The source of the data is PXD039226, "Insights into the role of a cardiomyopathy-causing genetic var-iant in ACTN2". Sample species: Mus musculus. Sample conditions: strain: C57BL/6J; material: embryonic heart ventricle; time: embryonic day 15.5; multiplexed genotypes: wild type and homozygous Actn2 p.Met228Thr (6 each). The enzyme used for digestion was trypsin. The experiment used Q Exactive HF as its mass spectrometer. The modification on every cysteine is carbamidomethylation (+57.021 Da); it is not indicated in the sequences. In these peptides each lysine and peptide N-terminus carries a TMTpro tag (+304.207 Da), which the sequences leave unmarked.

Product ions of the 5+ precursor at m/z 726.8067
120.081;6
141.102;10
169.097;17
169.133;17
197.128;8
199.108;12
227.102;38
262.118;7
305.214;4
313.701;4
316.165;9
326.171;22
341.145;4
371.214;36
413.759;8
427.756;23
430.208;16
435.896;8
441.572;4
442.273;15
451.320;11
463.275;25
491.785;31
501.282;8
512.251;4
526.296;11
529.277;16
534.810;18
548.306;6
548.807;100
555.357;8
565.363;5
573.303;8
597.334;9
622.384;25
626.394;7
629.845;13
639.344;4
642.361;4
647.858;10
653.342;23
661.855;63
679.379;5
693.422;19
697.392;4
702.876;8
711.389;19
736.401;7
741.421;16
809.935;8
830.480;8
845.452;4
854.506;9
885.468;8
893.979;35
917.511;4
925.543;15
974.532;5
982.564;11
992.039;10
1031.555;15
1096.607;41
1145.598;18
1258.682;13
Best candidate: HIADLAGNPEVILPVPAFNVINGGSHAGNK, probability 0.99
Modified residues: only the fixed ones
Calculated mass: 3628.9975 Da
Matched intensity: 91%
Cleavages seen: 27 of 29
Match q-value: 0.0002
Measured neutral mass: 3628.997 Da
Peak identities:
120.081;6 [immonium F]
141.102;10 [int PA-CO]
169.097;17 [int PA]
169.133;17 [int PV-CO]
197.128;8 [int PV]
199.108;12 [int PE-CO]
227.102;38 [int PE]
262.118;7 [int FN]
305.214;4 [whole tag]
313.701;4 [b3 2+]
316.165;9 [int PAF]
326.171;22 [int PEV]
341.145;4 [int NPE]
371.214;36 [b4 2+]
413.759;8 [n/a]
427.756;23 [b5 2+]
430.208;16 [int PAFN]
435.896;8 [n/a]
441.572;4 [n/a]
442.273;15 [b1]
451.320;11 [y1]
463.275;25 [b6 2+]
491.785;31 [b7 2+]
501.282;8 [n/a]
512.251;4 [n/a]
526.296;11 [n/a]
529.277;16 [int PAFNV]
534.810;18 [n/a]
548.306;6 [n/a]
548.807;100 [b8 2+]
555.357;8 [b2]
565.363;5 [y2]
573.303;8 [y9 2+]
597.334;9 [b9 2+]
622.384;25 [y3]
626.394;7 [b3]
629.845;13 [y10 2+]
639.344;4 [n/a]
642.361;4 [int PAFNVI]
647.858;10 [n/a]
653.342;23 [b10-NH3 2+]
661.855;63 [b10 2+]
679.379;5 [y11 2+]
693.422;19 [y4]
697.392;4 [n/a]
702.876;8 [b11-NH3 2+]
711.389;19 [b11 2+]
736.401;7 [y12 2+]
741.421;16 [b4]
809.935;8 [y13 2+]
830.480;8 [y5]
845.452;4 [y14 2+]
854.506;9 [b5]
885.468;8 [y15-NH3 2+]
893.979;35 [y15 2+]
917.511;4 [y6]
925.543;15 [b6]
974.532;5 [y7]
982.564;11 [b7]
992.039;10 [y17 2+]
1031.555;15 [y8]
1096.607;41 [b8]
1145.598;18 [y9]
1258.682;13 [y10]